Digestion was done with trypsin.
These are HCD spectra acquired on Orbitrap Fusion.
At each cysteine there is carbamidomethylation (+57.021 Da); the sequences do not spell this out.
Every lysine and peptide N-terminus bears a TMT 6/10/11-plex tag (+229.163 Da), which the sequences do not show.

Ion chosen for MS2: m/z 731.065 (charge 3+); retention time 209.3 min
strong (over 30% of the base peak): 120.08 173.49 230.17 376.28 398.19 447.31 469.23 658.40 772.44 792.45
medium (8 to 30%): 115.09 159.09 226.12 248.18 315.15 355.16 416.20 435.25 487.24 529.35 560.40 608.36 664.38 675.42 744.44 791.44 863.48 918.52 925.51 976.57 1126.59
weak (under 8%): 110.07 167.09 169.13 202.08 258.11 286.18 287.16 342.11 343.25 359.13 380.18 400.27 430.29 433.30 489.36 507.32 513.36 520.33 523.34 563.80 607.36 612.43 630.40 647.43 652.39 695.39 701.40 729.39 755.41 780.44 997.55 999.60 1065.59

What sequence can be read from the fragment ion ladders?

A precursor at m/z 731.065 with charge 3+ means a neutral mass of 2190.173 Da.

y ions read from the C-terminal end; the starting point is water plus a proton (19.018):
y1 376.28: +357.26 = K(+229.16)
y2 447.31: +71.03 = A
y3 560.40: +113.09 = L/I
y4 675.42: +115.02 = D
y6 918.52: +243.10 = perhaps D + Q, or E + N, or G + W (order unknown)
y7 1065.59: +147.07 = F
Last y ion to MH+: 1125.59 = an open gap

We read the b series from the N-terminus, starting from a proton (1.007):
b1 343.25: +342.24 = L/I with the terminal +229.16
b2 430.29: +87.04 = S
b3 529.35: +99.06 = V
b4 658.40: +129.05 = E
b5 772.44: +114.04 = N
b7 997.55: +225.11 = perhaps P + Q (order unknown)
b8 1126.59: +129.04 = E

Result: LSVEN<gap 225.11>EF<gap 243.10>DLAK, incomplete where a mass is shown. L = Leu or Ile.

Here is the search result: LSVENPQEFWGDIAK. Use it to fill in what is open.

PQ weighs 225.111, for the gap of 225.11.
WG weighs 243.101, for the gap of 243.10.
The whole peptide comes to 2190.173 Da, against 2190.173 measured.

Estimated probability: 99%
Assignments:
m/z 772.44: b5
m/z 376.28: y1
m/z 447.31: y2
m/z 230.17: cleaved tag
m/z 120.08: imm F
m/z 658.40: b4
m/z 560.40: y3
m/z 159.09: imm W
m/z 355.16: int(PQE)
m/z 675.42: y4
m/z 744.44: a5
m/z 918.52: y6
m/z 529.35: b3
m/z 1126.59: b8
m/z 430.29: b2
m/z 343.25: b1
m/z 997.55: b7
m/z 755.41: b5-NH3
m/z 359.13: int(WGD)
m/z 630.40: a4
m/z 1065.59: y7